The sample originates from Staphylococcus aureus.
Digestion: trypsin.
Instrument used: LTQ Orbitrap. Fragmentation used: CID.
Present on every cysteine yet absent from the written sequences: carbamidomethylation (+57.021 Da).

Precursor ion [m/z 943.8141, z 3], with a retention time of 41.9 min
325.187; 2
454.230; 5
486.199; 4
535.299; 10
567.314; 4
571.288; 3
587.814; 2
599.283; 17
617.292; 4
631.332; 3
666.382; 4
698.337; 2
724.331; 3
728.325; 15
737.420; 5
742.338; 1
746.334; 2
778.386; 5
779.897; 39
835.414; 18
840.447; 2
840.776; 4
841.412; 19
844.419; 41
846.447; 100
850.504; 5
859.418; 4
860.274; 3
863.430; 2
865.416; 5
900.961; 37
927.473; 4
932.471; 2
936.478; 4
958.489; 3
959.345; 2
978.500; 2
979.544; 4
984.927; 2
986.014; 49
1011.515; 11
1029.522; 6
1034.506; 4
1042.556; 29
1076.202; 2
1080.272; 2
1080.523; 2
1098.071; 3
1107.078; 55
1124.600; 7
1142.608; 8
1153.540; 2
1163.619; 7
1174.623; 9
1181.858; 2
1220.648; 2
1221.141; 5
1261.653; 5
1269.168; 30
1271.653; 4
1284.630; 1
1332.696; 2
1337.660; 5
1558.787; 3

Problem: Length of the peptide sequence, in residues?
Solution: 27 residues in total.

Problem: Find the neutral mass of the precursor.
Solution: Neutral mass = 3 × (m/z − 1.00728) = 2828.420 Da.

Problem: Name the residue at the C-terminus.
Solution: K (lysine).

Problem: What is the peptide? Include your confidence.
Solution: EYPNIEIVAIEPEASPVLSGGEPGPHK, 0.99

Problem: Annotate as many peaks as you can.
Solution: 535.299 y5; 778.386 y8; 865.416 y9; 978.500 y10; 1174.623 y12; 587.814 y12 2+; 1261.653 y13; 631.332 y13 2+; 1332.696 y14; 1558.787 y16; 779.897 y16 2+; 844.419 y17 2+; 900.961 y18 2+; 936.478 y19 2+; 986.014 y20 2+; 1042.556 y21 2+; 1107.078 y22 2+; 1163.619 y23 2+; 1220.648 y24 2+; 1269.168 y25 2+; 846.447 y25 3+; 617.292 b5; 746.334 b6; 859.418 b7; 958.489 b8; 1029.522 b9; 1142.608 b10; 1271.653 b11; 835.414 y17-H2O 2+; 927.473 y19-H2O 2+; 1098.071 y22-H2O 2+; 486.199 b4-H2O; 599.283 b5-H2O; 728.325 b6-H2O; 841.412 b7-H2O; 1011.515 b9-H2O; 1124.600 b10-H2O; 325.187 int(PNI); 454.230 int(PNIE); 567.314 int(PNIEI); 666.382 int(PNIEIV); 1221.141 y24 2+ 13C